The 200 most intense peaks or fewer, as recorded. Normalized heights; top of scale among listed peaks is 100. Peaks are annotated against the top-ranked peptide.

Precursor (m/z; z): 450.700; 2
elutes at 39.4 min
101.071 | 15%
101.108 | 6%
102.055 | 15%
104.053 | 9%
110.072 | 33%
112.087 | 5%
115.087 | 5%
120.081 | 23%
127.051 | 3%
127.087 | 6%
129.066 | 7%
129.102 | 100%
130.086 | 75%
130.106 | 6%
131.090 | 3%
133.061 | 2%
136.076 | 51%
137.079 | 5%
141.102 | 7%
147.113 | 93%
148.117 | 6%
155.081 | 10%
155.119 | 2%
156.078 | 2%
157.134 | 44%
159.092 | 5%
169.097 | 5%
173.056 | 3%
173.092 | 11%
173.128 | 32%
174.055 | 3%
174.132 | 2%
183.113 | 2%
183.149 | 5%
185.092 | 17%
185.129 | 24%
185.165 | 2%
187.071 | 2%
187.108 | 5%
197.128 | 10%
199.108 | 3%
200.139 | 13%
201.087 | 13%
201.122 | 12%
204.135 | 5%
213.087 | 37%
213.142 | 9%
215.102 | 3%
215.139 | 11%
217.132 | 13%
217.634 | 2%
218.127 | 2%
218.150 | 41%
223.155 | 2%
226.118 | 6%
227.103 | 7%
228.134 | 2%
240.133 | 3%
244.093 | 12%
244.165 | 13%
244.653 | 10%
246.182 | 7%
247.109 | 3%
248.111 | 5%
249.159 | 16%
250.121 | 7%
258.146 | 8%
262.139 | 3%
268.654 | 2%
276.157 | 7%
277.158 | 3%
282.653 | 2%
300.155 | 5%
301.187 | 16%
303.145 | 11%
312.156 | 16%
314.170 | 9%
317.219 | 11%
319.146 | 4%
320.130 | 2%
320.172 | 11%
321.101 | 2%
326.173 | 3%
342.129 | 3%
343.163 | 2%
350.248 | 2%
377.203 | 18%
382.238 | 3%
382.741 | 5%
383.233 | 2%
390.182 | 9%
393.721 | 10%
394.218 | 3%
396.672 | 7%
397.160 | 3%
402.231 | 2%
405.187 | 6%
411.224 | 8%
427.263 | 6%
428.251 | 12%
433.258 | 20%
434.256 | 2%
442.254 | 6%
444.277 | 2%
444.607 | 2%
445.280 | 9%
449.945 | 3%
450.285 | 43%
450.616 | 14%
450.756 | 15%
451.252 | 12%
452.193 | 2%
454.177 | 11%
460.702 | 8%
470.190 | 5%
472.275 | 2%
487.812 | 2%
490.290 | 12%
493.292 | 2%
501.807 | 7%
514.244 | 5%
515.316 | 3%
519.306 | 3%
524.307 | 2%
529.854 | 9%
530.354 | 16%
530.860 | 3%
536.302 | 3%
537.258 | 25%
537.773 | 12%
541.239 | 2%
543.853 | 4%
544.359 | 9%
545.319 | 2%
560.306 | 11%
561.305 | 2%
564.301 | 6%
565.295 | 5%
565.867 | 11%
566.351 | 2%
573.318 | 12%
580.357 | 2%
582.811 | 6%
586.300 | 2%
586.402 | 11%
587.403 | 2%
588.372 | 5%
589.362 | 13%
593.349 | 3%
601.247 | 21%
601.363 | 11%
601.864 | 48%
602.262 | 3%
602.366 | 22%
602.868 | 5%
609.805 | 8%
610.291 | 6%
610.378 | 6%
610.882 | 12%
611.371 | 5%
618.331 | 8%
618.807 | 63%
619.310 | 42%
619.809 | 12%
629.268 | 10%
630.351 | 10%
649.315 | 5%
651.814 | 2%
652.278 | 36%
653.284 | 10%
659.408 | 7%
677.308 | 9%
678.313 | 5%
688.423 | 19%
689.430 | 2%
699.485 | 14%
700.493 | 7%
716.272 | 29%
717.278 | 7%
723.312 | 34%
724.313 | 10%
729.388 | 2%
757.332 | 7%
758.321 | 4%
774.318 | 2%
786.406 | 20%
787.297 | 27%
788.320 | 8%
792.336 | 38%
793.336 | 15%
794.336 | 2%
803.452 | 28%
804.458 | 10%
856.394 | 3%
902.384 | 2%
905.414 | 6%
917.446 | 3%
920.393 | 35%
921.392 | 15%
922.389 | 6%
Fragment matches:
* 101.108 = imm(K)
* 104.053 = imm(M)
* 120.081 = imm(F)
* 129.102 = y1-H2O
* 130.086 = y1-NH3
* 130.106 = y1-H2O isotope
* 131.090 = y1-NH3 isotope
* 147.113 = y1
* 148.117 = y1 isotope
* 157.134 = a2
* 185.129 = b2
* 250.121 = y2
* 300.155 = b3
* 390.182 = y4-CH4SO
* 397.160 = y3
* 454.177 = y4
* 601.247 = y5
* 652.278 = y6-CH4SO
* 653.284 = y6-CH4SO isotope
* 716.272 = y6
* 717.278 = y6 isotope
* 723.312 = y7-CH4SO
* 724.313 = y7-CH4SO isotope
* 787.297 = y7
Best match: IADFGM(ox)CK (0.45); or LADFGM(ox)CK (0.45)
The I/L forms fit the peaks equally well.
Likely co-fragmented peptide: VRIM(ox)GPNYTPGK (3+), giving y2 204.135, y3 301.187, y4 402.231, y5 565.295, b5 573.318

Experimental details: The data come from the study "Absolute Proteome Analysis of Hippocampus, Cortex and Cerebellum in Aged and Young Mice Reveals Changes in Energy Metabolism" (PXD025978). The sample was obtained from Mus musculus. Sample details: strain: C57BL/10J; extract: SDS lysate, MED FASP LysC and trypsin digest. enzyme=trypsin. The instrument in this experiment was Q Exactive HF; ions were fragmented by HCD.